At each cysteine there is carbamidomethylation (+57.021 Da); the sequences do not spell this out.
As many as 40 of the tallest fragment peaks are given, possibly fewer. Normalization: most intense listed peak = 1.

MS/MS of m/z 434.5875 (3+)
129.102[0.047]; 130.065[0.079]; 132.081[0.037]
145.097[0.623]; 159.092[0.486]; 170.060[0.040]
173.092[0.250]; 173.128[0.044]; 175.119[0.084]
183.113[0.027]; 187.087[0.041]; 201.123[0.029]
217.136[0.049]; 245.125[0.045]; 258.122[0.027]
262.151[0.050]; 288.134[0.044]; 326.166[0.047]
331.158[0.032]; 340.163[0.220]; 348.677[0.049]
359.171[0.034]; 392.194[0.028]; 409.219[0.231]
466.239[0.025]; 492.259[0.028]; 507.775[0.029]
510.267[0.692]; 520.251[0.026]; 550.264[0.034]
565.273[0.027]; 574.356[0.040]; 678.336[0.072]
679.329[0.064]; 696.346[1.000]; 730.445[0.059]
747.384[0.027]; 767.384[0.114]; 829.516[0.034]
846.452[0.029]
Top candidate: EVMIVGVGEKIK (confidence 90%)
Modifications: none
Formula: C58H104N14O17S
Theoretical neutral mass: 1300.7425 Da
Mass error: -1.4 ppm
Share of listed intensity explained: 4%
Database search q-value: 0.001
Measured neutral mass: 1300.741 Da
Labelled peaks: y1-H2O (129.102), a2 (201.123), y5 (574.356), y7 (730.445), y8 (829.516)
Another precursor seems to contribute: TAWTFSR [z=2] - b2 (173.092), y1 (175.119), y2 (262.151), b3 (359.171), y3 (409.219), y4 (510.267), y5 (696.346), y6 (767.384)

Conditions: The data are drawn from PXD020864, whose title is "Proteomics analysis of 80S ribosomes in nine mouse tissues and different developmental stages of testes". The sample derives from Mus musculus. The sample: material: liver; time: adult; extract: 80S ribosome (monosome) proteins. Proteins were subjected to digestion with trypsin. Measured on Orbitrap Fusion Lumos (HCD).